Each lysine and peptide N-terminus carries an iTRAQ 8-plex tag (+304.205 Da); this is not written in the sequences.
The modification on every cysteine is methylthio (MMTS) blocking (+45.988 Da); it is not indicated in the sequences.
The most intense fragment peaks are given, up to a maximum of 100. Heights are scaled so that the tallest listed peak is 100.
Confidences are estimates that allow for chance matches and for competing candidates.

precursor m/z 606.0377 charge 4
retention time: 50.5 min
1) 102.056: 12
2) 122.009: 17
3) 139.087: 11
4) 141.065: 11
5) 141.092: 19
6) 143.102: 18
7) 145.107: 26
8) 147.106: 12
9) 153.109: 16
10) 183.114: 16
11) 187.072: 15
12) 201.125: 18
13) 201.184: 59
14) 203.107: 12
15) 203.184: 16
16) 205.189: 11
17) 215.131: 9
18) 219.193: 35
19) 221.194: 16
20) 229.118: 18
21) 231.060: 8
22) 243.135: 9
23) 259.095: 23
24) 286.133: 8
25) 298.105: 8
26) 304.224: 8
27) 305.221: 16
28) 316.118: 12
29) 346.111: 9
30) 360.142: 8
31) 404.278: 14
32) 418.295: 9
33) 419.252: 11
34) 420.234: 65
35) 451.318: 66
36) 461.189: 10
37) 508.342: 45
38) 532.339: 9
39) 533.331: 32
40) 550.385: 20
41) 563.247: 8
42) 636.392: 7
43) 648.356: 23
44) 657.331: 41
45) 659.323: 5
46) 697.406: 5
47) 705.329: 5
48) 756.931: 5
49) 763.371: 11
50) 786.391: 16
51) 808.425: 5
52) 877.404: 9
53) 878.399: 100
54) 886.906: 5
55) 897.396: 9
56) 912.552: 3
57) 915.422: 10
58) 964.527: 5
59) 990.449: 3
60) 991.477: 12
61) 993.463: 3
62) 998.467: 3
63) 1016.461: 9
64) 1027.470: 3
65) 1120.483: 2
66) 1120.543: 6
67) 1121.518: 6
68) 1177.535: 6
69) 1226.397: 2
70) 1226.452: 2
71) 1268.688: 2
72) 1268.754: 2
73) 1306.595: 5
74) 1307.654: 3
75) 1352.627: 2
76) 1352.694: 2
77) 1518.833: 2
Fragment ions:
  102.056 immonium E
  183.114 internal VT-H2O
  187.072 internal EG
  201.125 internal VT
  229.118 internal ID
  231.060 internal DD
  243.135 internal LE
  360.142 internal TEE
  420.234 b1
  451.318 y1
  508.342 y2
  533.331 b2
  648.356 b3
  657.331 y3
  763.371 b4
  786.391 y4
  878.399 b5
  897.396 y5-H2O
  915.422 y5
  991.477 b6
  998.467 y6-H2O
  1016.461 y6
  1120.543 b7
  1177.535 b8
  1306.595 b9
Candidate: DIDDDLEGEVTEECGK
ID confidence: 99%
Formula: C85[13C]14H161N23[15N]2O40S2 | Calculated mass: 2420.1184 Da | Intensity explained: 51% | Cleavages seen: 15 of 15 | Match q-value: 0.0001 | Protein's organism: Homo sapiens | Neutral mass: 2420.122 Da

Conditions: Derived from Homo sapiens. Sample details: strain: Calu-3; material: cells. The proteins had been digested by trypsin. The instrument in this experiment was TripleTOF 5600.